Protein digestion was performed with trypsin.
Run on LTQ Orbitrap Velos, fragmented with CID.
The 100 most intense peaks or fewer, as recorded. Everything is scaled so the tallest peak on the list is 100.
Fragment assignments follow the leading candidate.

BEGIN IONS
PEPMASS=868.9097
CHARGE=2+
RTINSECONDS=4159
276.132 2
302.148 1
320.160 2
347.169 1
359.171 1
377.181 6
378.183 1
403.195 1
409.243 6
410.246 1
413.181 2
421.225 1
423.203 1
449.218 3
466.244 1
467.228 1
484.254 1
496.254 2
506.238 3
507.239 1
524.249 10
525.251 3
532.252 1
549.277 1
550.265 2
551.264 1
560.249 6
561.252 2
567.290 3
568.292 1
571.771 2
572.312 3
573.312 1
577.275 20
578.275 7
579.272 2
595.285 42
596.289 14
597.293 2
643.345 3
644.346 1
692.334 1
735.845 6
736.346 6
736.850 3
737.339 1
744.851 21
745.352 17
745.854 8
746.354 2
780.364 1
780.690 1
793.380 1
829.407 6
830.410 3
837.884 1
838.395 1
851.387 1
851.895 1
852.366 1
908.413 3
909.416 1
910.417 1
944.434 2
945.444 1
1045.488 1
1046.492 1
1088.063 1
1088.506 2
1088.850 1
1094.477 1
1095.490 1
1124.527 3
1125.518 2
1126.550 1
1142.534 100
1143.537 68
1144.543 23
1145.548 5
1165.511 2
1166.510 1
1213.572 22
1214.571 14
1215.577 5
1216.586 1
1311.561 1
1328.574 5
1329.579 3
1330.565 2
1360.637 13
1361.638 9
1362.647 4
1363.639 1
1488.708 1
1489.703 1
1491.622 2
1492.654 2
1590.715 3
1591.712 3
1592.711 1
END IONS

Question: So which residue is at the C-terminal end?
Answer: The residue is lysine (K).

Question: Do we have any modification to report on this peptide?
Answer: No.

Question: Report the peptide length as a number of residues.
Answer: 15 amino acid residues.

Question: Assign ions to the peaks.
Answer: y3 +YVK = 409.243 | y4 +Y = 572.312 | y5 +A = 643.345 | y7 +GE = 829.407 | y8 +D = 944.434 | y9 +T = 1045.488 | y10 +P = 1142.534 | y10²⁺ = 571.771 | y11 +A = 1213.572 | y12 +F = 1360.637 | y13 +Q = 1488.708 | y13²⁺ = 744.851 | b3 +TFQ = 377.181 | b4 +F = 524.249 | b5 +A = 595.285 | b6 +P = 692.334 | b7 +T = 793.380 | b8 +D = 908.413 | b10 +GE = 1094.477 | b11 +A = 1165.511 | b12 +Y = 1328.574 | b14 +YV = 1590.715 | y10-H2O = 1124.527 | y13-H2O²⁺ = 735.845 | b3-H2O = 359.171 | b4-H2O = 506.238 | b5-H2O = 577.275 | b12-NH3 = 1311.561 | a4 = 496.254 | a5 = 567.290 | FQ internal = 276.132 | QFA internal = 347.169 | FQF internal = 423.203 | b3 13C = 378.183 | y3 13C = 410.246 | b4-H2O 13C = 507.239 | b4 13C = 525.251 | a5 13C = 568.292 | y4 13C = 573.312 | b5-H2O 13C = 578.275 | b5 13C = 596.289 | b5 13C2 = 597.293 | y5 13C = 644.346 | y13-H2O²⁺ 13C = 736.346 | y13-H2O²⁺ 13C2 = 736.850 | y13²⁺ 13C = 745.352 | y13²⁺ 13C2 = 745.854 | y13²⁺ 13C3 = 746.354 | y7 13C = 830.410 | b8 13C = 909.416 | b8 13C2 = 910.417 | y8 13C = 945.444 | y9 13C = 1046.492 | y10 13C = 1143.537 | y10 13C2 = 1144.543 | y10 13C3 = 1145.548 | b11 13C = 1166.510 | y11 13C = 1214.571 | y11 13C2 = 1215.577 | y11 13C3 = 1216.586 | b12 13C = 1329.579 | y12 13C = 1361.638 | y12 13C2 = 1362.647 | y12 13C3 = 1363.639 | y13 13C = 1489.703 | b14 13C = 1591.712 | b14 13C2 = 1592.711

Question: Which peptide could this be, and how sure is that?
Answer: TFQFAPTDGEAYYVK
P(correct): 0.99

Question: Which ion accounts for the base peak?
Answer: The peak at m/z 1142.534 belongs to y10, i.e. the last 10 residues (PTDGEAYYVK), charge 1+.

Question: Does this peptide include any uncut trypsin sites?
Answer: None present.

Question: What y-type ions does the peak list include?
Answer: y3, y4, y5, y7, y8, y9, y10, y11, y12 and y13.

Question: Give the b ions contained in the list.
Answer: b3, b4, b5, b6, b7, b8, b10, b11, b12 and b14.